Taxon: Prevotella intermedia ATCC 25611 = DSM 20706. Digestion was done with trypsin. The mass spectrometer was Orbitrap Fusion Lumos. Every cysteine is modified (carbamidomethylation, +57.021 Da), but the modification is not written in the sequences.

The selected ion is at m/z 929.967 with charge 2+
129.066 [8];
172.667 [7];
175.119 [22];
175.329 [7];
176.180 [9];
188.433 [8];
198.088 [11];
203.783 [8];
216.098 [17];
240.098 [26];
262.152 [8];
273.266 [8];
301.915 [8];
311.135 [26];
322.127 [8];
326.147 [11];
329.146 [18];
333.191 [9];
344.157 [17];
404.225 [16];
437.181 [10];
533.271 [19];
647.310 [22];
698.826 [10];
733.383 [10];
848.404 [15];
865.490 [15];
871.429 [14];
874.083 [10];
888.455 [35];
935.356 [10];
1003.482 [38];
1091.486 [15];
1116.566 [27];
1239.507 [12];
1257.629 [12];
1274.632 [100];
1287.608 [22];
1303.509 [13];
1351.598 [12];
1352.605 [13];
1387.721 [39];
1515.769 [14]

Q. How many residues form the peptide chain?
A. 17 residues in total.

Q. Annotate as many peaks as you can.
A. 1274.632 = y11 | 1387.721 = y12 | 1003.482 = y8 | 888.455 = y7 | 1116.566 = y9 | 175.119 = y1 | 647.310 = y5 | 533.271 = y4 | 344.157 = b4 | 216.098 = b3 | 404.225 = y3 | 1515.769 = y13 | 871.429 = y7-17 | 326.147 = b4-18 | 198.088 = b3-18 | 129.066 = b2

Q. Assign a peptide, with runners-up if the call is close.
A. GASQQIGTIDQINEQTR
Conf.: 0.99

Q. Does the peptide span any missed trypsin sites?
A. No site was missed.

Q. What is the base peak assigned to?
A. The annotation at m/z 1274.632 is y11, which stands for the last 11 residues (GTIDQINEQTR), charge 1+.